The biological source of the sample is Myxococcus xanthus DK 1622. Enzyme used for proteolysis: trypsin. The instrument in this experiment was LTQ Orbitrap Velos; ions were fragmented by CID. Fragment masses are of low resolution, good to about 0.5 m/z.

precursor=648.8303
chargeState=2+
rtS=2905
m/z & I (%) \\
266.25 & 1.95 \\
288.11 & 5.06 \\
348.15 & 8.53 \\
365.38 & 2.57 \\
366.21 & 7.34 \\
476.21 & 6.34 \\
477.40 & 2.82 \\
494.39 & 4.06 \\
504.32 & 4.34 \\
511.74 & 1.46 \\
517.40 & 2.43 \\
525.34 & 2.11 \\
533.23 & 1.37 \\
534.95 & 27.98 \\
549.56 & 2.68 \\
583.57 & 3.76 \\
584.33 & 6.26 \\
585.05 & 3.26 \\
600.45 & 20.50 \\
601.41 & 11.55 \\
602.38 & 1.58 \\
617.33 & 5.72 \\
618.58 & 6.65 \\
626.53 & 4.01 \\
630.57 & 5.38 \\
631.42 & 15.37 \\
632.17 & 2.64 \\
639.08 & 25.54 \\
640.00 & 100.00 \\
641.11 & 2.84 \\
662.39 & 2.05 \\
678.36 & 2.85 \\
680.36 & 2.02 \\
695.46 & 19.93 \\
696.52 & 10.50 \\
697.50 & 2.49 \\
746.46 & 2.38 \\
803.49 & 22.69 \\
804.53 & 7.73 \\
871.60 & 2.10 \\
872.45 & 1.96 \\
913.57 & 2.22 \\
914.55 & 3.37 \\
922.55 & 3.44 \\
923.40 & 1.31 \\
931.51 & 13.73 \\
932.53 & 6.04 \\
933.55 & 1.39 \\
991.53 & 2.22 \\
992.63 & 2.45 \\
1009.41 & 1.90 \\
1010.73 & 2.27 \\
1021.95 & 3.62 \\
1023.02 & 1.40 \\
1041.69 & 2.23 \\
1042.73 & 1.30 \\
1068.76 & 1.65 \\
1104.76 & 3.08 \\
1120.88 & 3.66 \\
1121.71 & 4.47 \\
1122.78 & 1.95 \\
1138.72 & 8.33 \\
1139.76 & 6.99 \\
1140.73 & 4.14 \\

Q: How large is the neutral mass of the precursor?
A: A neutral mass of 1295.646 Da follows from (m/z − 1.00728) × 2.

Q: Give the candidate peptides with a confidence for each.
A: EVHQGELSELR, 99%

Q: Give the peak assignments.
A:
288.11 y2
348.15 b3-H2O
366.21 b3
476.21 b4-H2O
494.39 b4
504.32 y4
533.23 b5-H2O
534.95 y9²⁺
584.33 y10²⁺
600.45 y5-NH3
617.33 y5
640.00 precursor-H2O²⁺
662.39 b6-H2O
680.36 b6
746.46 y6
803.49 y7
804.53 y7 iso1
913.57 y8-H2O
914.55 y8-NH3
931.51 y8
932.53 y8 iso1
991.53 b9-H2O